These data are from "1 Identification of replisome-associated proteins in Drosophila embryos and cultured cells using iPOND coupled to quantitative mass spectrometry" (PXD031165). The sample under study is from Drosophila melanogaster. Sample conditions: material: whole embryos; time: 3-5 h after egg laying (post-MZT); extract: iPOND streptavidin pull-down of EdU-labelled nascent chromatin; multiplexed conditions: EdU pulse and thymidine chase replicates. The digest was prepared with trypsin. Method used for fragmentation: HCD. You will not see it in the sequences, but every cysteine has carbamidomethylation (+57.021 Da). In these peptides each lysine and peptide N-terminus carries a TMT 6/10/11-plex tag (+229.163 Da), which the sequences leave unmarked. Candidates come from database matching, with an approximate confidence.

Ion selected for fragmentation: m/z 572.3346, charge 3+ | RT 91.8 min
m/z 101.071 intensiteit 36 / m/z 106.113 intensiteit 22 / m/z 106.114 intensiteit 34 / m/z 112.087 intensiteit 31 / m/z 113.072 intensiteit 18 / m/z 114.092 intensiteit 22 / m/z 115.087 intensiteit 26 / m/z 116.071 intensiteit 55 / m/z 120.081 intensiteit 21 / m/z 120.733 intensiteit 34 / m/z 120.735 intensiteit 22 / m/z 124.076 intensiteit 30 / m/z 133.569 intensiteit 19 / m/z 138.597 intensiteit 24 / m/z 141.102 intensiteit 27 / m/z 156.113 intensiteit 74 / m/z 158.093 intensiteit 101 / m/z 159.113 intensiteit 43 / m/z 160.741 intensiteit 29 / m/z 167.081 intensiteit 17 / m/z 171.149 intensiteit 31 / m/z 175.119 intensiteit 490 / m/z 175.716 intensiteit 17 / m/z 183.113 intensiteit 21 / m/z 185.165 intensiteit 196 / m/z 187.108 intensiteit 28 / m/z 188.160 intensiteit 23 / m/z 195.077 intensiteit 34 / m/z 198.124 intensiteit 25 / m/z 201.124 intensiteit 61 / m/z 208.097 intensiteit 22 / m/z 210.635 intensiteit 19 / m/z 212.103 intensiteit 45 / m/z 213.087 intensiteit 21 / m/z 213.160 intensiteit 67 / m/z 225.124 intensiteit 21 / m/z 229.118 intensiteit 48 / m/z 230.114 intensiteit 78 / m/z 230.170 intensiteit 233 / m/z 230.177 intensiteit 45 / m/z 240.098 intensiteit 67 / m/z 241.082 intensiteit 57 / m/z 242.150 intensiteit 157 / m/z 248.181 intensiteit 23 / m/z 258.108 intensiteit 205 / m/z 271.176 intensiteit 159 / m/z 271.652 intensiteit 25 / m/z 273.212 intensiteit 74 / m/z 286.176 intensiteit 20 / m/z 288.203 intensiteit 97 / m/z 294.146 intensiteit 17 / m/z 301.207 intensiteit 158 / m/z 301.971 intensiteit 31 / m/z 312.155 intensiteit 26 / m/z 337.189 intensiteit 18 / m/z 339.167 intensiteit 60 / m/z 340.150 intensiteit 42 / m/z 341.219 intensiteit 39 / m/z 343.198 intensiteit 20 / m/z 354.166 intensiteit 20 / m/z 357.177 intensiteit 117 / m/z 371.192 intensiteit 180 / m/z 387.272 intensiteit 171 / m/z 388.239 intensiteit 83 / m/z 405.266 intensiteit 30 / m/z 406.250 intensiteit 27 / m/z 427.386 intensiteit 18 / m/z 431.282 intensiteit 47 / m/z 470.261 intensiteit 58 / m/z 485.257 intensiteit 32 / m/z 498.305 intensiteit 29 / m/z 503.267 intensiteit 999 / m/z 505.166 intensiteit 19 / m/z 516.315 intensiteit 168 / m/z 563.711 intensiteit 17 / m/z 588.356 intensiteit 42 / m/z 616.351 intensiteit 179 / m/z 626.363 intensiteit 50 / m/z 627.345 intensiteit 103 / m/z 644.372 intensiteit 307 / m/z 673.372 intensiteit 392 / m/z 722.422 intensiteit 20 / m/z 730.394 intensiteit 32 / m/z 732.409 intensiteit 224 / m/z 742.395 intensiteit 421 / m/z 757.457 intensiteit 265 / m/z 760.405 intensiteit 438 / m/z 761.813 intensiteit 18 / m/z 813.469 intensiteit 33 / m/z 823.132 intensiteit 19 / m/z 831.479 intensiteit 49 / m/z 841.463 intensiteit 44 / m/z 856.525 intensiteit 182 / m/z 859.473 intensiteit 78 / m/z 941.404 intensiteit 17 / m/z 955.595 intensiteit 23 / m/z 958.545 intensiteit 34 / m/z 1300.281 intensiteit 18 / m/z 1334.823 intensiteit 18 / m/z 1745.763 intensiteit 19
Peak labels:
  503.267 b3
  175.119 y1
  760.405 b6
  742.395 b6-18
  673.372 b5
  644.372 y5
  757.457 y6
  230.170 intact tag
  732.409 a6
  258.108 int(QE)
  185.165 int(VI-28)
  856.525 y7
  371.192 int(IQE)
  616.351 b4
  387.272 y3
  516.315 y4
  271.176 y2-17
  301.207 b1
  242.150 int(IQ)
  357.177 int(QEV)
  627.345 y5-17
  158.093 y1-17
  288.203 y2
  388.239 b2
  859.473 b7
  230.114 int(QE-28)
  273.212 a1
  213.160 int(VI)
  240.098 int(QE-18)
  201.124 int(DL-28)
  339.167 int(QEV-18)
  470.261 int(VIQE)
  626.363 y5-18
  831.479 a7
  229.118 int(DL)
  841.463 b7-18
  159.113 int(SV-28)
  588.356 a4
  341.219 int(VIQ)
  101.071 imm. Q
  958.545 b8
  485.257 b3-18
  112.087 imm. R-17
  498.305 y4-18
  187.108 int(SV)
  955.595 y8
  286.176 int(SVV)
  343.198 int(GSVV)
First choice: ASDLGSVVIQEVLR
How sure: very high, 99%
Also possible: none
PTMs: only the fixed ones; Chemical formula: C72[13C]4H132N19[15N]O24; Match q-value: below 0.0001; Precursor neutral mass: 1713.982 Da; Order taken from the database: none